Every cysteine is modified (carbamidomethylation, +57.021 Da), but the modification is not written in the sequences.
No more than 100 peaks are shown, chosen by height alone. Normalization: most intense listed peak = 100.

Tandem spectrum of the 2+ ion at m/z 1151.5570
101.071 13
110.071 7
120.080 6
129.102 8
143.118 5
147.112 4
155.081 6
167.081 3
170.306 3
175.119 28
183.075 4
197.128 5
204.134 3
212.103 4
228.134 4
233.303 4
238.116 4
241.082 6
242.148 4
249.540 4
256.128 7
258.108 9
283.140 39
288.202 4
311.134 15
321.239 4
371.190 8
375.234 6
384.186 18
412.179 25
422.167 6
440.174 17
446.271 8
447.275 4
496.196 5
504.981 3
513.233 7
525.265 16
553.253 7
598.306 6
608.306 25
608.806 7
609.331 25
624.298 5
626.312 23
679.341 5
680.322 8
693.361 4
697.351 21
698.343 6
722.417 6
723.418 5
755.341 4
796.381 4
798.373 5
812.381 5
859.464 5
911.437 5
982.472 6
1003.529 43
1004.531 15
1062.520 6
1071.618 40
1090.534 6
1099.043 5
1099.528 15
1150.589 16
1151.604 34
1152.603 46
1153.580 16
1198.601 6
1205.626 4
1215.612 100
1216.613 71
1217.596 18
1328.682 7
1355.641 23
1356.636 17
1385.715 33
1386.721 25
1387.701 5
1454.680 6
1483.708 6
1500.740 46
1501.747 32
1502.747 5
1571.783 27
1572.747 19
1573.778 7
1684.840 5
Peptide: (ac)-M(ox)TAQELANGIPDSGHLYASIR
Reliability: 99%
Other candidates: n/a
Chemical formula: C98H156N28O34S
Theoretical neutral mass: 2301.1059 Da
Precursor mass error: -2.8 ppm
Share of listed intensity explained: 36%
Backbone bonds with an ion: 10 of 20
Protein: Presequence protease, mitochondrial (PITRM1, Q5JRX3)
Residues: 705-725
Measured neutral mass: 2301.099 Da
Residues whose order the peaks leave open: M1-N8, P11-D12, S13-H15
Peak identities: 101.07: Q immonium, 110.07: H immonium, 175.12: y1, 288.20: y2, 371.19: int QEL, 375.23: y3, 446.27: y4, 447.28: y4 iso1, 608.31: y11 2+, 608.81: y11 2+ iso1, 609.33: y5, 693.36: y13 2+, 722.42: y6, 723.42: y6 iso1, 1003.53: y9, 1004.53: y9 iso1, 1215.61: y11, 1216.61: y11 iso1, 1328.68: y12, 1385.72: y13, 1386.72: y13 iso1

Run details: Taxon: Homo sapiens. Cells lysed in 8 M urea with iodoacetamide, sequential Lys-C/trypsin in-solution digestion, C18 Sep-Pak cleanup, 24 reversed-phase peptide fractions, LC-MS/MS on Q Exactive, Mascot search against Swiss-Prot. The sample: run type: fraction series; strain: MHCC97H; material: cells; health: hepatocellular carcinoma; method: Q Exactive, data-dependent LC-MS/MS. Fragmentation type: HCD.